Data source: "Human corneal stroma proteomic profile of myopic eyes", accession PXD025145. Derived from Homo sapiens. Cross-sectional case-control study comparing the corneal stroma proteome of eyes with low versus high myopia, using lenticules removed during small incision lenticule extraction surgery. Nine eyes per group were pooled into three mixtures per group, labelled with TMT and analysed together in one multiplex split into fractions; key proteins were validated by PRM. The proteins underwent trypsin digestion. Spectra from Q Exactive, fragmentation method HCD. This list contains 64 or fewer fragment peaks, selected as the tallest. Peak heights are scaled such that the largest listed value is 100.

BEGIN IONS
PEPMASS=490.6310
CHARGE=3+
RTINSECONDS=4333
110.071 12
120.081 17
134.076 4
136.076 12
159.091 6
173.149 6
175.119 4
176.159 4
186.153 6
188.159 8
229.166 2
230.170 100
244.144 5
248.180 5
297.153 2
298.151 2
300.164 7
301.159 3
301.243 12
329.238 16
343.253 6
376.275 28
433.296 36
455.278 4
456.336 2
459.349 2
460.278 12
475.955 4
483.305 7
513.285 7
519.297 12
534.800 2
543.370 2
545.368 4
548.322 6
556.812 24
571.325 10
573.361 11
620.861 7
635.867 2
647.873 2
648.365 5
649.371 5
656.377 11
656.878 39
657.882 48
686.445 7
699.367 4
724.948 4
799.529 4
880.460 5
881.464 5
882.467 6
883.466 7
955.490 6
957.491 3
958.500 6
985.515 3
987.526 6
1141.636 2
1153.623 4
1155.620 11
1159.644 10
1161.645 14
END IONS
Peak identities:
mz,ion
230.170,tag ion
301.243,a1
329.238,b1
376.275,y1
433.296,y2
460.278,b2
545.368,a3
571.325,y8++
573.361,b3
686.445,b4
799.529,b5
1141.636,y8
Candidate sequences: {"[TMT6plex]-VMILITDGK[TMT6plex] plus a sodium ion in place of a proton (+21.982 Da), site not determined": "very likely, 90%"}
Protein match: Collagen alpha-1(XII) chain (COL12A1, Q99715) | Position in protein: 544-552 | Taxon: Homo sapiens